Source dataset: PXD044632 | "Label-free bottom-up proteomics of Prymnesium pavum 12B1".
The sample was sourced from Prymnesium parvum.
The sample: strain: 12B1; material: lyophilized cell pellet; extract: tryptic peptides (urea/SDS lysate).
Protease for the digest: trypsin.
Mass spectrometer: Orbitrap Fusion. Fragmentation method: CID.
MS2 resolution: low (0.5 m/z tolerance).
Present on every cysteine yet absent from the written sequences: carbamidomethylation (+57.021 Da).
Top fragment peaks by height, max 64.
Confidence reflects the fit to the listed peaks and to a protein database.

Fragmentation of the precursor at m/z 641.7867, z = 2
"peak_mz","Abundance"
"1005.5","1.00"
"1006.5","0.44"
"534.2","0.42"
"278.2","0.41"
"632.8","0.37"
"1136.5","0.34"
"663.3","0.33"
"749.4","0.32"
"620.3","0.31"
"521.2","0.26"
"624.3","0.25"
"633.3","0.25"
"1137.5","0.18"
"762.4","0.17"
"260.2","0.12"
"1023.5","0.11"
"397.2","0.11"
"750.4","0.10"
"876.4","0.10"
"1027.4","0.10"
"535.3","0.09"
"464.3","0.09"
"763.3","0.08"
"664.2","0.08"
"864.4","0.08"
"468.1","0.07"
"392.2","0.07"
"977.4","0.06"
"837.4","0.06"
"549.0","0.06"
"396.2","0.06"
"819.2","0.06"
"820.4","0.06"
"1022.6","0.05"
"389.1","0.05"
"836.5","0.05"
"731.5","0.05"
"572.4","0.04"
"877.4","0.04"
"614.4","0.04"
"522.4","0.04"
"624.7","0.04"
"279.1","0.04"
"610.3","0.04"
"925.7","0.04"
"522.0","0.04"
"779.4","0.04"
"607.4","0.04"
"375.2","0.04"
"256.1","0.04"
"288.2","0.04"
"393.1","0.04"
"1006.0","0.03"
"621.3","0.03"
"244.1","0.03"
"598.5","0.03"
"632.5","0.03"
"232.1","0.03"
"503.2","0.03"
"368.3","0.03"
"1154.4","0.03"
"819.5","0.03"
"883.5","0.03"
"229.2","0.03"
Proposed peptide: (+27.99)-ARYDEVGGEMK
Conf.: highly likely, 85%
Other candidates: nothing close
Modified residues: formylation on the N-terminus; Chemical formula: C53H83N15O20S; Share of listed intensity explained: 68%; Bonds covered: 9 of 10; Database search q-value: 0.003; Protein: Tr-type G domain-containing protein (AB1Y20_019518, A0AB34JRC3); Position in protein: 175-185; Organism: Prymnesium parvum; Neutral mass: 1281.559 Da
Peak assignments: b9 at 1005.5; b4 at 534.2; y2 at 278.2; precursor-H2O++ at 632.8; b10 at 1136.5; b5 at 663.3; y7 at 749.4; y6 at 620.3; y5 at 521.2; b10 iso1 at 1137.5; b6 at 762.4; y2-H2O at 260.2; y7 iso1 at 750.4; b8 at 876.4; y9 at 1027.4; b4 iso1 at 535.3; y4 at 464.3; b6 iso1 at 763.3; b5 iso1 at 664.2; y8 at 864.4; a9 at 977.4; y3-H2O at 389.1; b8 iso1 at 877.4; y5 iso1 at 522.0; y7++ at 375.2; b2 at 256.1; y6 iso1 at 621.3; y5-H2O at 503.2; b7 at 819.5